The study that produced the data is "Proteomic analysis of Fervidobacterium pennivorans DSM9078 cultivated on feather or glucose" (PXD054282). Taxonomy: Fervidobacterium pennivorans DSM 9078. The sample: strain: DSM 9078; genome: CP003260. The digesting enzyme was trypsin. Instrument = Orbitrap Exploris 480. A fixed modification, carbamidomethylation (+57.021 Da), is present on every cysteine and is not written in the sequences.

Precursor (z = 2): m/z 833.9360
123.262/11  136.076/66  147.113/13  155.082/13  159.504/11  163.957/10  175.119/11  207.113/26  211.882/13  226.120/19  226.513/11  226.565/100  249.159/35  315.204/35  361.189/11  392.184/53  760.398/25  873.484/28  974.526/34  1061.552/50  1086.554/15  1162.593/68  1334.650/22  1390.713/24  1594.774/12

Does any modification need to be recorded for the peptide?
None.

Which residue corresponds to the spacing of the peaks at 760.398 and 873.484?
Delta = 113.086; match: leucine or isoleucine (L/I) (residue mass 113.084).

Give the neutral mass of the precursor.
Evaluating 2 × (m/z − 1.00728) gives 1665.857 Da.

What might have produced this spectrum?
#1 LYDITSTLTNEIQR | almost certain

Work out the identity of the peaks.
ion	m/z
y1 +R	175.119
y6	760.398
y7 +L	873.484
y8 +T	974.526
y9 +S	1061.552
y10 +T	1162.593
y12 +DI	1390.713
b3 +LYD	392.184
a2	249.159
imm(Y)	136.076

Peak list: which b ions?
b3.